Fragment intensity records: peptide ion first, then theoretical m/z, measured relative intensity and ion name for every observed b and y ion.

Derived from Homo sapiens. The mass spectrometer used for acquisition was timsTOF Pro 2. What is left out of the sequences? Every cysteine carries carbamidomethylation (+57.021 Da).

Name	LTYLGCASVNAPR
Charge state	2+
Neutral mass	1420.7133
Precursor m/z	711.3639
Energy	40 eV
#MZ | Int. | annotation
378.2024 | 631 | b3
457.2518 | 494 | y4
491.2864 | 263 | b4
548.3079 | 192 | b5
556.3202 | 719 | y5
643.3522 | 702 | y6
714.3893 | 730 | y7
874.4200 | 999 | y8
931.4414 | 977 | y9
1044.5255 | 291 | y10
1207.5889 | 390 | y11

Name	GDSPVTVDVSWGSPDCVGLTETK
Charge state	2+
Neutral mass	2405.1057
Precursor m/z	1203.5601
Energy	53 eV
#MZ | Int. | annotation
456.2089 | 776 | b5
648.3563 | 655 | y6
771.3519 | 999 | b8
870.4203 | 547 | b9
957.4524 | 472 | b10
1200.5531 | 297 | b12

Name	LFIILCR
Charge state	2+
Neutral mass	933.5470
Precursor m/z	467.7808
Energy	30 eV
#MZ | Int. | annotation
448.2337 | 315 | y3
561.3177 | 688 | y4
600.4119 | 222 | b5
674.4018 | 999 | y5
821.4702 | 421 | y6

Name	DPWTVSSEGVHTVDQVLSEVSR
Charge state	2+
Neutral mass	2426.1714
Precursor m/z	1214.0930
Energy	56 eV
#MZ | Int. | annotation
399.1663 | 812 | b3
490.2620 | 554 | y4
500.2140 | 489 | b4
577.2940 | 639 | y5
686.3144 | 539 | b6
690.3781 | 460 | y6
773.3464 | 999 | b7
902.3890 | 661 | b8
1032.5320 | 345 | y9
1058.4789 | 381 | b10
1131.6005 | 891 | y10
1232.6481 | 582 | y11

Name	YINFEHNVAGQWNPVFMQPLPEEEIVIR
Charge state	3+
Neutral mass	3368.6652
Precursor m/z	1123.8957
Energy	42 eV
#MZ | Int. | annotation
500.3555 | 305 | y4
597.8401 | 999 | y10^2
787.3628 | 964 | b13^2
885.4233 | 638 | b15^2
956.0059 | 930 | y16^2
958.9576 | 569 | b16^2
984.5360 | 527 | y8
1017.4789 | 402 | b8
1024.4778 | 930 | b17^2
1088.5071 | 298 | b18^2
1088.5160 | 270 | b9
1137.0334 | 506 | b19^2
1193.5756 | 659 | b20^2
1194.6729 | 985 | y10
1273.5961 | 298 | b11
1322.7314 | 479 | y11
1573.7183 | 597 | b13

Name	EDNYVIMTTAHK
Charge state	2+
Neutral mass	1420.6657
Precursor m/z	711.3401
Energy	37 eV
#MZ | Int. | annotation
245.0768 | 236 | b2
284.1717 | 149 | y2
355.2088 | 184 | y3
359.1198 | 243 | b3
456.2565 | 361 | y4
522.1830 | 999 | b4
557.3042 | 295 | y5
621.2515 | 336 | b5
688.3447 | 838 | y6
734.3356 | 156 | b6
801.4287 | 874 | y7
900.4971 | 497 | y8
1063.5604 | 179 | y9
1177.6034 | 264 | y10

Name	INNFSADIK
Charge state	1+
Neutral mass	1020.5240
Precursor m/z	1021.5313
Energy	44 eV
#MZ | Int. | annotation
260.1969 | 533 | y2
375.2238 | 141 | y3
446.2609 | 799 | y4
489.2456 | 999 | b4
533.2930 | 488 | y5
576.2776 | 969 | b5
762.3417 | 644 | b7
794.4043 | 755 | y7
875.4258 | 459 | b8
908.4472 | 370 | y8

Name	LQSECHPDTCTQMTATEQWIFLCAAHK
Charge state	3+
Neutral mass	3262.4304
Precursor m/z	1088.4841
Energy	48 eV
#MZ | Int. | annotation
284.1717 | 243 | y2
573.2999 | 261 | y9^2
586.2766 | 861 | y5
614.7397 | 360 | b10^2
637.3292 | 999 | y10^2
665.2635 | 389 | b11^2
699.3607 | 243 | y6
729.2928 | 643 | b12^2
755.3141 | 487 | b6
794.8130 | 291 | b13^2
838.4167 | 418 | y14^2
845.3369 | 429 | b14^2
846.4291 | 363 | y7
959.5131 | 269 | y8
967.3938 | 138 | b8
1059.9299 | 236 | b18^2
1068.4415 | 418 | b9
1145.5924 | 243 | y9
1209.5116 | 254 | b20^2
1228.4722 | 269 | b10
1255.0691 | 374 | y21^2
1273.6510 | 287 | y10
1419.6031 | 381 | b23^2